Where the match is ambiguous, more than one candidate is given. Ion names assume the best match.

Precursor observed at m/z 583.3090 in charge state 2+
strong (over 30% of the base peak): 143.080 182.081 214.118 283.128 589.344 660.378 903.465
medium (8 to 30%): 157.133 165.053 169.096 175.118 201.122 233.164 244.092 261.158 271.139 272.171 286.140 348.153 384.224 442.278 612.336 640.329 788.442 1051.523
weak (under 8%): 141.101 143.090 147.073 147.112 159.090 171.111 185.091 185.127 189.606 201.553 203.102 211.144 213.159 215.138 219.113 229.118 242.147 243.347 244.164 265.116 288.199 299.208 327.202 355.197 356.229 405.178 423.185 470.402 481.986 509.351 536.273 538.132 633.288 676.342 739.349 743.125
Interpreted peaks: 182.081 [y1]; 283.128 [y2]; 143.080 [b2]; 214.118 [b3]; 327.202 [b4]; 384.224 [b5]; 612.336 [b7]; 265.116 [y2-H2O]; 423.185 [y4-H2O]; 536.273 [y5-H2O]; 299.208 [a4]; 356.229 [a5]; 242.147 [internal AIG]; 286.140 [internal GID]
Best hit: AAAIGIDLGTTY
Reliability: 0.99
Calculated monoisotopic mass: 1164.6027 Da
Mass error: +0.7 ppm
Bonds covered: 7 of 11
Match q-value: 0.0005
Taxon: Homo sapiens

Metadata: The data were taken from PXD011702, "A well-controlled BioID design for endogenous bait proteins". The sample material stems from Homo sapiens. Recorded for this sample: strain: HCT116; material: cells; treatment: doxorubicin and biotin; dose: doxorubicin 1 µM; biotin 50 µM; time: 24 h; medium: McCoy's 5A with dialyzed FBS; extract: streptavidin enrichment of biotinylated proteins. The proteins had been digested by trypsin. Tandem mass spectra were obtained on Q Exactive. Multiply charged fragments may be listed at their singly charged m/z, since the data were charge-deconvoluted.